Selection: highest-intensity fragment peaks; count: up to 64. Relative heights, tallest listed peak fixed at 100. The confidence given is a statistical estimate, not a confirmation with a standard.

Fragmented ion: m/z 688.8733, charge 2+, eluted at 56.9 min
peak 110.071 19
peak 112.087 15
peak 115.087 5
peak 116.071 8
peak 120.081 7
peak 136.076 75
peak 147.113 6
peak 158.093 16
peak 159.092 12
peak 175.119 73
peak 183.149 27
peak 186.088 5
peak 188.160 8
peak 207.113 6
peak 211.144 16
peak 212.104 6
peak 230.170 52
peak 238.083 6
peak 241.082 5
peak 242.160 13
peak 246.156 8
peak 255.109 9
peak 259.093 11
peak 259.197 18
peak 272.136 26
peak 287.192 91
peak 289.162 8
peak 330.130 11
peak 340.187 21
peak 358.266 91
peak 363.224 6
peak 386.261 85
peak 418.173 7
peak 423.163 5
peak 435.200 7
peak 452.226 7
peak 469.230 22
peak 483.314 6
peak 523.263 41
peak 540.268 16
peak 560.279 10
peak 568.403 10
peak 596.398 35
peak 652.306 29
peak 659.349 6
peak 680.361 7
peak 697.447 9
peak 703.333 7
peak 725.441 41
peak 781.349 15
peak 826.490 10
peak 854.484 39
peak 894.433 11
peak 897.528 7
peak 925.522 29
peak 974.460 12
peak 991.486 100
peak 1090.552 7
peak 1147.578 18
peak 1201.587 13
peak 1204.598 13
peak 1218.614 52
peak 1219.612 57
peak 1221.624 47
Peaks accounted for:
175.12	y1+ +R
289.16	y2+ +N
452.23	y3+ +Y
523.26	y4+ +A
652.31	y5+ +E
781.35	y6+ +E
894.43	y7+ +I
991.49	y8+ +P
1090.55	y9+ +V
287.19	b1+ +[TMT6plex]-G
386.26	b2+ +V
483.31	b3+ +P
596.40	b4+ +I
725.44	b5+ +E
854.48	b6+ +E
925.52	b7+ +A
158.09	y1-NH3+
272.14	y2-NH3+
435.20	y3-NH3+
974.46	y8-NH3+
259.20	a1+
358.27	a2+
568.40	a4+
697.45	a5+
826.49	a6+
897.53	a7+
680.36	precursor-NH3++
183.15	internal-PI-CO
211.14	internal-PI
241.08	internal-EE-H2O
259.09	internal-EE
330.13	internal-EEA
340.19	internal-PIE
469.23	internal-PIEE
540.27	internal-PIEEA
703.33	internal-PIEEAY
112.09	imm(R-NH3)
136.08	imm(Y)
230.17	tag ion
Match: [TMT6plex]-GVPIEEAYNR (99%)
Theoretical neutral mass: 1375.7299 Da | Error: +1.6 ppm | Cleavages seen: 9 of 9 | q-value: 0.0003 | Specificity: one end was not made by the enzyme

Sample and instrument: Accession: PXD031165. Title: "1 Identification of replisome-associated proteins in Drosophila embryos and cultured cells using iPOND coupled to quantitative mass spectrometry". The sample originates from Drosophila melanogaster. Recorded for this sample: extract: iPOND streptavidin pull-down of EdU-labelled nascent chromatin; multiplexed conditions: EdU pulse and thymidine chase replicates. Proteins were proteolysed with trypsin. The spectra were recorded with HCD fragmentation.